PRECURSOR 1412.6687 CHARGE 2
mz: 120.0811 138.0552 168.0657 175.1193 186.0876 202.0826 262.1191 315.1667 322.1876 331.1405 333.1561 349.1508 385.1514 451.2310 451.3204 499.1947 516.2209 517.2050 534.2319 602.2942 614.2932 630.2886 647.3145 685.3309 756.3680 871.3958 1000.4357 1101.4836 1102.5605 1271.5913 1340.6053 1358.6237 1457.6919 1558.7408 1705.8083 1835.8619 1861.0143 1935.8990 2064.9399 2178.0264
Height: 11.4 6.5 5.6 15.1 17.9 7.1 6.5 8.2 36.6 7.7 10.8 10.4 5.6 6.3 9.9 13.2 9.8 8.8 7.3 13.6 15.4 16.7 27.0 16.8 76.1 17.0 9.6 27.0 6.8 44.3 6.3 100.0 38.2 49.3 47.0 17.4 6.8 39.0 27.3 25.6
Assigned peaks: 120.08 [F immonium], 175.12 [y1], 186.09 [b2], 202.08 [internal SN], 262.12 [internal NF], 315.17 [internal SNI], 322.19 [y2], 331.14 [internal NFS-H2O], 333.16 [b3], 349.15 [internal NFS], 451.23 [y3], 516.22 [b5-H2O], 517.21 [b5-NH3], 534.23 [b5], 614.29 [y4], 630.29 [b6-NH3], 647.31 [b6], 685.33 [y5], 756.37 [y6], 871.40 [y7], 1000.44 [y8], 1101.48 [y9], 1271.59 [y11], 1340.61 [y12-H2O], 1358.62 [y12], 1457.69 [y13], 1558.74 [y14], 1705.81 [y15], 1935.90 [y17], 2064.94 [y18], 2178.03 [y19]
Interpretation: ANFSNILETEFTVSGLTEDAAYEFR, 99%
PTMs: none; Error: -0.4 ppm; Explained intensity: 90%; From protein: Titin (TTN, A0A9F5I8Y1); Protein positions: 20700-20724; Measured neutral mass: 2823.323 Da

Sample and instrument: The origin of the sample is Python bivittatus. Digestion: trypsin. Spectra were acquired on Q Exactive HF-X. The peak lists were processed by MaxQuant, which moves fragments of known charge to their 1+ m/z.